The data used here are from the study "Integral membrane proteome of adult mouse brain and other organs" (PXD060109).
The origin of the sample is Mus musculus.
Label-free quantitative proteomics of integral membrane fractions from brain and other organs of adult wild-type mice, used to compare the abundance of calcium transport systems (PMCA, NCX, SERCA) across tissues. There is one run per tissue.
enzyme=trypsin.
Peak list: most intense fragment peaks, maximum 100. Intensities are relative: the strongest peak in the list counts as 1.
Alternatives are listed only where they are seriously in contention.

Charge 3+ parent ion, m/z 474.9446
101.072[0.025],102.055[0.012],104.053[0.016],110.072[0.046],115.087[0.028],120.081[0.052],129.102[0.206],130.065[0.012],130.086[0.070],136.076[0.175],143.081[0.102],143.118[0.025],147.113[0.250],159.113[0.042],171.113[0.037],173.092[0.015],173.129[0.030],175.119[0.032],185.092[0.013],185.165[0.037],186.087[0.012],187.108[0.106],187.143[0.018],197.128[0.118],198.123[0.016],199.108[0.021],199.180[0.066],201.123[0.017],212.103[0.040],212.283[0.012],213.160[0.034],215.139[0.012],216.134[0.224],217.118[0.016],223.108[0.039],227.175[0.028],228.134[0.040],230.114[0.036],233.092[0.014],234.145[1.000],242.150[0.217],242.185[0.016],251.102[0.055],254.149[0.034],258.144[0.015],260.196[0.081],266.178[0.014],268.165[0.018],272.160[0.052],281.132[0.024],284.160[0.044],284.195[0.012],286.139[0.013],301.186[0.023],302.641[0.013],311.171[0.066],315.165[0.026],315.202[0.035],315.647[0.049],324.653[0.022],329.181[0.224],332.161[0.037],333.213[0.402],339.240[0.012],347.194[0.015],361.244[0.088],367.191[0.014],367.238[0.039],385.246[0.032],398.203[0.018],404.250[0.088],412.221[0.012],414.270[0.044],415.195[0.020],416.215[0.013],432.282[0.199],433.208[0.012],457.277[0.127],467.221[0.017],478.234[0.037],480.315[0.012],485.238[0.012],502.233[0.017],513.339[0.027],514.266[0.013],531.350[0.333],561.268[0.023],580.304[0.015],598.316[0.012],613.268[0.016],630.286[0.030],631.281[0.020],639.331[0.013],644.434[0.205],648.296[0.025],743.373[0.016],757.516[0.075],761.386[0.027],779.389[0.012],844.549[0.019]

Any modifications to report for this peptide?
No, none.

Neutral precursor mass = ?
The m/z less the proton mass (1.00728), all multiplied by 3, is 1421.812 Da.

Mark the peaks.
y1 = 147.113, y2 = 260.196, y3 = 361.244, y4 = 432.282, y5 = 531.350, y5^2 = 266.178, y6 = 644.434, y7 = 757.516, y8 = 844.549, b2 = 251.102, b4 = 478.234, b7 = 779.389, y1-18 = 129.102, y1-17 = 130.086, y2-18 = 242.185, y4-18 = 414.270, y5-18 = 513.339, b2-18 = 233.092, b3-18 = 332.161, b5-18 = 561.268, b6-18 = 648.296, b7-18 = 761.386, a2 = 223.108, int VAT-18 = 254.149, int VAT = 272.160, int IVA = 284.195, int VQT-18 = 311.171, int SVQ = 315.165, int VQT = 329.181, int IVAT = 385.246, int SVQT = 416.215, Q immonium = 101.072, Y immonium = 136.076

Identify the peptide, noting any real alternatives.
1) YSVQTSLIVATLK: 99%

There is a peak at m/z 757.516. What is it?
m/z 757.516 represents y7, namely the last 7 residues (LIVATLK), charge 1+.

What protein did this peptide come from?
Ryanodine receptor 1 (Ryr1, E9PZQ0), residues 3504 to 3516.